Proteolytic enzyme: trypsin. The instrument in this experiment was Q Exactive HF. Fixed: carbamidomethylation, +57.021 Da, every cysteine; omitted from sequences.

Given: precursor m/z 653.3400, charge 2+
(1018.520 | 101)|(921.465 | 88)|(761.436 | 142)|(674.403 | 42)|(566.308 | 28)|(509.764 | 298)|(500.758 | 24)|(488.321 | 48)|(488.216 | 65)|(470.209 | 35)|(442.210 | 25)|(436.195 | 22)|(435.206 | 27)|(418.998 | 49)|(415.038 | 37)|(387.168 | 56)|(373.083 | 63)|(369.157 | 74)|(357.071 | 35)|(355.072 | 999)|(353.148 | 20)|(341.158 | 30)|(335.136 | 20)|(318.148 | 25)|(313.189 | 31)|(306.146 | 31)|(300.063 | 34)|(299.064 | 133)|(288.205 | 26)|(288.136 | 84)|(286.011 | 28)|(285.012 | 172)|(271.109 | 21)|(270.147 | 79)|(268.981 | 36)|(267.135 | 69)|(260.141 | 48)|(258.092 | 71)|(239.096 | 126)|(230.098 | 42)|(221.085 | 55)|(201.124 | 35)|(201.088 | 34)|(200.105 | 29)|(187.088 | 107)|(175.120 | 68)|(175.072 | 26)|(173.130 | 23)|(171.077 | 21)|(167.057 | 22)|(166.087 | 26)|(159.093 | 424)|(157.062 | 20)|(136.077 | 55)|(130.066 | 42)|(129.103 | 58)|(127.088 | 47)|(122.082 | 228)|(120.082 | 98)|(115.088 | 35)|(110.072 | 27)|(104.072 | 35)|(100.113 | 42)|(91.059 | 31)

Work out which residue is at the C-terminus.
Arginine, written R.

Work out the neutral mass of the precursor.
That works out to 1304.665 Da: (m/z − 1.00728) × 2.

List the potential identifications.
#1 SSLPCSWSLLR	0.99

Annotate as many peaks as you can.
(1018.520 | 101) [y8]|(921.465 | 88) [y7]|(761.436 | 142) [y6]|(674.403 | 42) [y5]|(566.308 | 28) [y9²⁺]|(509.764 | 298) [y8²⁺]|(500.758 | 24) [y8-H2O²⁺]|(488.321 | 48) [y4]|(488.216 | 65) [n/a]|(470.209 | 35) [n/a]|(442.210 | 25) [n/a]|(436.195 | 22) [n/a]|(435.206 | 27) [n/a]|(418.998 | 49) [n/a]|(415.038 | 37) [n/a]|(387.168 | 56) [n/a]|(373.083 | 63) [n/a]|(369.157 | 74) [n/a]|(357.071 | 35) [n/a]|(355.072 | 999) [n/a]|(353.148 | 20) [n/a]|(341.158 | 30) [n/a]|(335.136 | 20) [n/a]|(318.148 | 25) [n/a]|(313.189 | 31) [n/a]|(306.146 | 31) [n/a]|(300.063 | 34) [n/a]|(299.064 | 133) [n/a]|(288.205 | 26) [y2]|(288.136 | 84) [n/a]|(286.011 | 28) [n/a]|(285.012 | 172) [n/a]|(271.109 | 21) [n/a]|(270.147 | 79) [b3-H2O]|(268.981 | 36) [n/a]|(267.135 | 69) [n/a]|(260.141 | 48) [n/a]|(258.092 | 71) [n/a]|(239.096 | 126) [n/a]|(230.098 | 42) [n/a]|(221.085 | 55) [n/a]|(201.124 | 35) [n/a]|(201.088 | 34) [n/a]|(200.105 | 29) [n/a]|(187.088 | 107) [n/a]|(175.120 | 68) [y1]|(175.072 | 26) [b2]|(173.130 | 23) [n/a]|(171.077 | 21) [n/a]|(167.057 | 22) [n/a]|(166.087 | 26) [n/a]|(159.093 | 424) [Imm-W]|(157.062 | 20) [b2-H2O]|(136.077 | 55) [n/a]|(130.066 | 42) [n/a]|(129.103 | 58) [n/a]|(127.088 | 47) [n/a]|(122.082 | 228) [n/a]|(120.082 | 98) [n/a]|(115.088 | 35) [n/a]|(110.072 | 27) [n/a]|(104.072 | 35) [n/a]|(100.113 | 42) [n/a]|(91.059 | 31) [n/a]